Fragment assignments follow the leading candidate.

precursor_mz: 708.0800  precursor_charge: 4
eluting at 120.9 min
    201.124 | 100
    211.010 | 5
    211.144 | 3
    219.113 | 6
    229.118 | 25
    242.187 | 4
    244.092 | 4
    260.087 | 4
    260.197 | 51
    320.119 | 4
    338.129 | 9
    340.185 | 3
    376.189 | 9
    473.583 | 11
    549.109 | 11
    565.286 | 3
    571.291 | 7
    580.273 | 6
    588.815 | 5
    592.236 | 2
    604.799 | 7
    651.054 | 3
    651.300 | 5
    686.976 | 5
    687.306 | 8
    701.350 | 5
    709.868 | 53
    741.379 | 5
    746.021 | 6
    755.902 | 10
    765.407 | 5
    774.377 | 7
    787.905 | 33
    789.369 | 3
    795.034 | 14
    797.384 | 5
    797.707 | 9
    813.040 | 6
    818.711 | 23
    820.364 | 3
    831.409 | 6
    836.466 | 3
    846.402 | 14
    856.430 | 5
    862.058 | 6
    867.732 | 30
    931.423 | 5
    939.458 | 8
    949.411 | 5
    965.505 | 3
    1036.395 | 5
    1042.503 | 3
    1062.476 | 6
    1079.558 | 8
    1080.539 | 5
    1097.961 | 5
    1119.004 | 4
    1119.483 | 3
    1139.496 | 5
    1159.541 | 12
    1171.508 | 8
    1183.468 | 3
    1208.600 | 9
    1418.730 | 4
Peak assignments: 260.197 [y2], 836.466 [y7], 965.505 [y8], 1079.558 [y9], 1208.600 [y10], 604.799 [y10++], 1418.730 [y12], 709.868 [y12++], 473.583 [y12+++], 831.409 [y14++], 939.458 [y16++], 746.021 [y19+++], 795.034 [y20+++], 818.711 [y21+++], 867.732 [y22+++], 651.054 [y22++++], 229.118 [b2], 376.189 [b3], 242.187 [y2-H2O], 701.350 [y12-NH3++], 201.124 [a2], 211.144 [internal PI], 219.113 [internal FA], 244.092 [internal EN], 340.185 [internal EPI], 651.300 [y22++++ iso1]
Candidate: DIFAM(ox)DDKSENEPIENEAARYDLK [99%]
Modifications: oxidation on M5
Chemical formula: C120H185N31O46S
Theoretical neutral mass: 2828.2811 Da
Bond coverage: 12 of 23
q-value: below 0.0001
From protein: Succinate--CoA ligase [GDP-forming] subunit beta, mitochondrial (Suclg2, Q9Z2I8)
Residues: 273-296
Measured neutral mass: 2828.291 Da

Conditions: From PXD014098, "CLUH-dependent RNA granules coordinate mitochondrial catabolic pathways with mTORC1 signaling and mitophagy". The sample was sourced from Mus musculus. Proteolysis: trypsin. Which instrument and fragmentation? Q Exactive and HCD.